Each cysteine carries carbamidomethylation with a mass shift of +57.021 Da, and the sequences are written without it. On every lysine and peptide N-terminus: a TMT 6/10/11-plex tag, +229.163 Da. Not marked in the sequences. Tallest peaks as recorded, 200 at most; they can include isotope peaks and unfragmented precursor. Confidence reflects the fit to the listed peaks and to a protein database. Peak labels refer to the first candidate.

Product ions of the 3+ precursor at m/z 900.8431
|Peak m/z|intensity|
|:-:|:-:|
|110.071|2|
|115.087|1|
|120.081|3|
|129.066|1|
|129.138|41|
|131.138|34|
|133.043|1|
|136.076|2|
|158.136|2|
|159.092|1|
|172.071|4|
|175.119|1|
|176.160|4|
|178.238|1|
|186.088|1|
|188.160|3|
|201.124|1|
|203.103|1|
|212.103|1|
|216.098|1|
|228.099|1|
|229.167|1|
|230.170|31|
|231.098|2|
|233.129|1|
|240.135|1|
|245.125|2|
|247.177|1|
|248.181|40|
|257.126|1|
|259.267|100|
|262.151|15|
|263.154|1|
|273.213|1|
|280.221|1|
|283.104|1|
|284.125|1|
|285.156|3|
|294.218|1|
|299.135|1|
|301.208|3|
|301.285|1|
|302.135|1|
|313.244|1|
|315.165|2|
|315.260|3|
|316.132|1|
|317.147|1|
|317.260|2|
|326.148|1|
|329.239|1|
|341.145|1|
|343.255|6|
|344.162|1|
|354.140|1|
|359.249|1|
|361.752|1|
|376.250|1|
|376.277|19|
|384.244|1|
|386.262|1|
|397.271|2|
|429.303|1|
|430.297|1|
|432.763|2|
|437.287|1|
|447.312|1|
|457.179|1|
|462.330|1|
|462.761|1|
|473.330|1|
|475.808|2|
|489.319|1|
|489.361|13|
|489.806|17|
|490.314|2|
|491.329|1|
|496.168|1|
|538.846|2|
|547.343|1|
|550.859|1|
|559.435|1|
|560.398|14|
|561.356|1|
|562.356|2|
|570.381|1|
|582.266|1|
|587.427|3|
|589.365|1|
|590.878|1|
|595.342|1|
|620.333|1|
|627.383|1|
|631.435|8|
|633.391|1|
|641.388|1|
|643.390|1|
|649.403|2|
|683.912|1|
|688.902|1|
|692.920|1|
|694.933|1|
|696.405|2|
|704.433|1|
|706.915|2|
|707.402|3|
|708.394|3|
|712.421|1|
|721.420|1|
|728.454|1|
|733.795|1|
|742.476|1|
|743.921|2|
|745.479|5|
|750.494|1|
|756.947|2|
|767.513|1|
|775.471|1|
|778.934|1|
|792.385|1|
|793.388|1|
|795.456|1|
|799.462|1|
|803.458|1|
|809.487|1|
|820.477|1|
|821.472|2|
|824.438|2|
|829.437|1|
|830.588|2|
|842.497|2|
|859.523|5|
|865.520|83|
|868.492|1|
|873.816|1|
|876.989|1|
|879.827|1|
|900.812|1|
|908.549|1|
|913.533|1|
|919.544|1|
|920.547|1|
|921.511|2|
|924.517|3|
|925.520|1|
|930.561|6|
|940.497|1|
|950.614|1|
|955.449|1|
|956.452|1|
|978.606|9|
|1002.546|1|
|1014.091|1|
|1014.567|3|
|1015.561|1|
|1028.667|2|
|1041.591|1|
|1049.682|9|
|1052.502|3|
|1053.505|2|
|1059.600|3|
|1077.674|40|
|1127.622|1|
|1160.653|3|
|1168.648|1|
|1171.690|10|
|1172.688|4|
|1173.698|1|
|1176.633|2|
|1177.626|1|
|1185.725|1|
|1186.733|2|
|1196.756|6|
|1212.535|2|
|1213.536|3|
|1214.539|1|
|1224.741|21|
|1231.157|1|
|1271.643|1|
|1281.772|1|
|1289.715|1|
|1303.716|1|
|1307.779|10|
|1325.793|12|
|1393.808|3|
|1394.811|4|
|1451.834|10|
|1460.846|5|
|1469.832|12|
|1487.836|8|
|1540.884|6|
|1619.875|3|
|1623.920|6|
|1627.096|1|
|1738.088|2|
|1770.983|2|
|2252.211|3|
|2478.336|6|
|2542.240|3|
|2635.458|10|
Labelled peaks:
376.277,y1
489.361,y2
560.398,y3
631.435,y4
745.479,y5
859.523,y6
930.561,y7
1059.600,y8
1160.653,y9
587.427,b1
294.218,b1 2+
750.494,b2
865.520,b3
978.606,b4
489.806,b4 2+
1077.674,b5
1224.741,b6
1325.793,b7
706.915,b8 2+
1469.832,b9
1540.884,b10
821.472,b11 2+
1770.983,b12
921.511,b13 2+
359.249,y1-NH3
728.454,y5-NH3
842.497,y6-NH3
913.533,y7-NH3
1041.591,y8-H2O
1307.779,b7-H2O
1394.811,b8-H2O
1451.834,b9-H2O
1623.920,b11-H2O
876.989,b12-H2O 2+
559.435,a1
950.614,a4
1049.682,a5
1196.756,a6
129.066,internal GA
186.088,internal AN
203.103,internal TE-CO
216.098,internal SGA
231.098,internal TE
257.126,internal NAA
284.125,internal ATE-H2O
302.135,internal ATE
317.147,internal TSGA
120.081,Imm-F
136.076,Imm-Y
230.170,intact tag
129.138,reporter
131.138,reporter
Best match: KYDIVFTSGATEANNAALK - 99%
Elemental formula: C113[13C]12H201N26[15N]3O36
Explained intensity: 54%
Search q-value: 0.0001

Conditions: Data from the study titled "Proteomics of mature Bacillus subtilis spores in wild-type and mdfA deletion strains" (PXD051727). Organism of origin: Bacillus subtilis PY79. Recorded for this sample: strain: PY79; material: mature spores; extract: high pH reversed-phase peptide fraction; fraction: 6. The proteins were cleaved with trypsin. Recorded on Orbitrap Fusion.